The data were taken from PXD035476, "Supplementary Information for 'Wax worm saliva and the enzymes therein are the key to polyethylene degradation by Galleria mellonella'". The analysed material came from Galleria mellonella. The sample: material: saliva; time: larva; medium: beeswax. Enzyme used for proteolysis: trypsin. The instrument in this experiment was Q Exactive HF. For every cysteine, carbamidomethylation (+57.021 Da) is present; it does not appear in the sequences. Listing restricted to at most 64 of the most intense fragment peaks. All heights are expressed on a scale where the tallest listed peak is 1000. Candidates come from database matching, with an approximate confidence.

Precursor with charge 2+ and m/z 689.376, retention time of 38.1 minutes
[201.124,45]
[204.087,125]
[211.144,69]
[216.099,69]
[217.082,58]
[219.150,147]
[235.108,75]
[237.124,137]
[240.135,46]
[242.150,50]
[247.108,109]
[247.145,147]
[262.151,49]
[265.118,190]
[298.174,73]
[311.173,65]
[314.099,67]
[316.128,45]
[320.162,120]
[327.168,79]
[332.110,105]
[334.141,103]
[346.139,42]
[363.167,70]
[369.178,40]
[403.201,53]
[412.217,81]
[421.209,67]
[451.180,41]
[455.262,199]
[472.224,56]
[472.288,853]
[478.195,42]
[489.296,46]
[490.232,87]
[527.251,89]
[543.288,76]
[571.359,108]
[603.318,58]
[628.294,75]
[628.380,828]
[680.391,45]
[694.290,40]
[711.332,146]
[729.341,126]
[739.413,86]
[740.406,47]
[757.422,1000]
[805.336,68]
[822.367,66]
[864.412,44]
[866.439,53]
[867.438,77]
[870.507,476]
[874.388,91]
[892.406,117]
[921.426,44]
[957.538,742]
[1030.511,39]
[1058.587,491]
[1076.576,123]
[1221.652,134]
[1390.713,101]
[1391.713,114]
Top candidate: GVYTSIEGVPLSR - near certain
Modifications: none
Formula: C61H100N16O20
Calculated mass: 1376.7300 Da
Matched intensity: 65%
Cleavages seen: 9 of 12
Organism: Galleria mellonella
Precursor neutral mass: 1376.737 Da
Stretches of unproven order: G1-V2, P10-L11, S12-R13
Peak labels: 201.124 is internal SI, 211.144 is internal PL, 237.124 is internal YT-CO, 247.108 is internal YT-H2O, 262.151 is y2+, 265.118 is internal YT, 298.174 is internal PLS, 320.162 is b3+, 403.201 is b4-H2O+, 421.209 is b4+, 455.262 is y4-NH3+, 472.288 is y4+, 490.232 is b5-H2O+, 571.359 is y5+, 603.318 is b6-H2O+, 628.380 is y6+, 739.413 is y7-H2O+, 757.422 is y7+, 870.507 is y8+, 957.538 is y9+, 1058.587 is y10+, 1221.652 is y11+